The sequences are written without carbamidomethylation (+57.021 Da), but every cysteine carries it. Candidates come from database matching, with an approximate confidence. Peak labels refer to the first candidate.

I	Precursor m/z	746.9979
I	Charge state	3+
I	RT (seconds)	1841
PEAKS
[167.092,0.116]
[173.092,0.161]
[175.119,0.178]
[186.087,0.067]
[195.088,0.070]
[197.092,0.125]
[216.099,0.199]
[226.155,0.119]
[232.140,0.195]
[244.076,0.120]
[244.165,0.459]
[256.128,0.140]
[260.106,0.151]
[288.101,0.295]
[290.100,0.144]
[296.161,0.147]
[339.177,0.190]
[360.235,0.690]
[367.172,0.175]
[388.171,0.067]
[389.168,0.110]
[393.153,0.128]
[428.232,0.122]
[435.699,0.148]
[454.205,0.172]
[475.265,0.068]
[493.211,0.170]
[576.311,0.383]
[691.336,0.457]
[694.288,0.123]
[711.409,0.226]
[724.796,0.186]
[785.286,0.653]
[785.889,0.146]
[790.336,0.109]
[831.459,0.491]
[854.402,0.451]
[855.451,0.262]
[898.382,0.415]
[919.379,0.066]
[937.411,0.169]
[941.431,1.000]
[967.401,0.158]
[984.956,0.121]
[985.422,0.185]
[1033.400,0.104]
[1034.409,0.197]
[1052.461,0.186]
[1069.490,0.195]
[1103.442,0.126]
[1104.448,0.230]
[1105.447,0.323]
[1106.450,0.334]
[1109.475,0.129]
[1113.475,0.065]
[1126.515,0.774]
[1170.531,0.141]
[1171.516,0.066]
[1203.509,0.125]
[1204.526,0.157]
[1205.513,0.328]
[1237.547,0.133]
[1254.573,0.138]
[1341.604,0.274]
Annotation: 175.119 = y(1) +R, 232.140 = y(2) +G, 360.235 = y(3) +K, 475.265 = y(4) +D, 576.311 = y(5) +T, 691.336 = y(6) +D, 854.402 = y(7) +Y, 941.431 = y(8) +S, 1069.490 = y(9) +Q, 1126.515 = y(10) +G, 1254.573 = y(11) +Q, 1341.604 = y(12) +S, 173.092 = b(2) +AT, 367.172 = b(4) +GH, 454.205 = b(5) +S, 393.153 = b(9)(2+), 898.382 = b(10) +I, 985.422 = b(11) +S, 493.211 = b(11)(2+), 1113.475 = b(12) +Q, 1052.461 = y(9)-NH3, 1109.475 = y(10)-NH3, 1237.547 = y(11)-NH3, 967.401 = b(11)-H2O, 339.177 = a(4), 167.092 = int GH-CO, 186.087 = int QG, 195.088 = int GH, 216.099 = int SQ
Rank 1: ATGHSGGGCISQGQSYDTDKGR
Confidence in the match: high
Modified residues: only the fixed ones | Calculated mass: 2237.9720 Da | Mass error: -0.0 ppm | Matched intensity: 52% | Bonds covered: 16 of 21 | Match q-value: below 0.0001 | From protein: Ketosamine-3-kinase (Fn3krp, Q8K274) | Organism: Mus musculus

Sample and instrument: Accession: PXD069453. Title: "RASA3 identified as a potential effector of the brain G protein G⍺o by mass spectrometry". The biological material was derived from Mus musculus. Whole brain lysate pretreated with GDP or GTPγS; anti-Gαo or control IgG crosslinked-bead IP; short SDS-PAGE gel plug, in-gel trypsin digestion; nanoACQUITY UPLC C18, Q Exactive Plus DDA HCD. Sample conditions: material: whole brain lysate immunoprecipitate; treatment: anti-Gαo IP, GDP; dose: 100 µM nucleotide; extract: gel plug in-gel tryptic digest. Cleaved with trypsin. Acquisition was done on Q Exactive Plus.